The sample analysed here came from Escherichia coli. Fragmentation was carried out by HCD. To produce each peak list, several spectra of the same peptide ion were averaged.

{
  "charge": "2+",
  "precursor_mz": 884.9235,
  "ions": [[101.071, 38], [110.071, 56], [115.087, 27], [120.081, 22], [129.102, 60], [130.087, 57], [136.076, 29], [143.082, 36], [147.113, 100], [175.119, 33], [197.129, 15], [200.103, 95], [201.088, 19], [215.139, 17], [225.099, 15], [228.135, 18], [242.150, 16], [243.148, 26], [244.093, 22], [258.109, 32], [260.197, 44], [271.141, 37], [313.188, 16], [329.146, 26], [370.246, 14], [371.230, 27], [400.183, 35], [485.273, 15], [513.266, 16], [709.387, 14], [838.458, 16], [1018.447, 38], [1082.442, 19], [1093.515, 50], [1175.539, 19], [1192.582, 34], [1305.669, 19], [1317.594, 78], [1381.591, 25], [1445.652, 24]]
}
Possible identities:
  AAGAELVGM[+15.9949]EDLADQIK + a sodium ion in place of a proton (+21.982 Da) (site open) [0.99]
Protein's organism: Escherichia coli
Fragment annotation: 101.071 (imm(Q)), 115.087 (a2), 129.102 (y1-H2O), 130.087 (y1-NH3), 143.082 (b2), 147.113 (y1), 200.103 (b3), 201.088 (internal-AE), 242.150 (internal-QI), 243.148 (a4), 244.093 (internal-DQ), 258.109 (internal-GAE), 260.197 (y2), 271.141 (b4), 329.146 (internal-AGAE), 370.246 (y3-H2O), 371.230 (y3-NH3), 400.183 (b5), 485.273 (y4-H2O), 513.266 (b6), 1018.447 (b11-CH4SO), 1082.442 (b11), 1093.515 (y10-CH4SO), 1192.582 (y11-CH4SO), 1305.669 (y12-CH4SO), 1317.594 (b14-CH4SO), 1381.591 (b14), 1445.652 (b15-CH4SO)